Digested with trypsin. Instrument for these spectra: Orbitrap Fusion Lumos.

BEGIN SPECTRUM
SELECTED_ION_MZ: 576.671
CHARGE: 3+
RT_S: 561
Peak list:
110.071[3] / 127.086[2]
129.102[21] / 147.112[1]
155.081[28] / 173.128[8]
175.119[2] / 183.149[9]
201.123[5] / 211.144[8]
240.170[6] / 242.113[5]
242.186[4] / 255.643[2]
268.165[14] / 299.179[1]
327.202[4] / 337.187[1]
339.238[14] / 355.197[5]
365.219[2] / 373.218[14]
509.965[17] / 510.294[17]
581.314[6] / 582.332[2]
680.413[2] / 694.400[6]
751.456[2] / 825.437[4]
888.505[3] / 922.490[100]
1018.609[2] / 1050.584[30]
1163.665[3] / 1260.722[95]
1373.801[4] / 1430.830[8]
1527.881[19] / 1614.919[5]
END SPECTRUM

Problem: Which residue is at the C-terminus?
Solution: R, arginine.

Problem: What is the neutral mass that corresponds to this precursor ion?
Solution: Evaluating 3 × (m/z − 1.00728) gives 1726.991 Da.

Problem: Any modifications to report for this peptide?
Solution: The answer is no.

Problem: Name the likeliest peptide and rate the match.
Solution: LSPGIPLKPMLAHPTR
Assignment confidence: very strong, 99%
Other candidates: none close

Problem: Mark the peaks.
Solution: 110.071 [imm(H)]; 127.086 [internal PG-28]; 155.081 [internal PG]; 173.128 [a2]; 175.119 [y1]; 183.149 [internal IP-28]; 201.123 [b2]; 211.144 [internal IP]; 242.113 [internal SPG]; 242.186 [internal LK]; 255.643 [y4^2]; 268.165 [internal PGI]; 327.202 [a4]; 337.187 [b4-18]; 339.238 [internal PLK]; 355.197 [b4]; 365.219 [internal PGIP]; 373.218 [y3]; 509.965 [y14^3]; 510.294 [y14^3 isotope]; 581.314 [y5]; 582.332 [y10^2]; 680.413 [internal PLKPML]; 694.400 [y6]; 825.437 [y7]; 922.490 [y8]; 1050.584 [y9]; 1163.665 [y10]; 1260.722 [y11]; 1373.801 [y12]; 1430.830 [y13]; 1527.881 [y14]; 1614.919 [y15]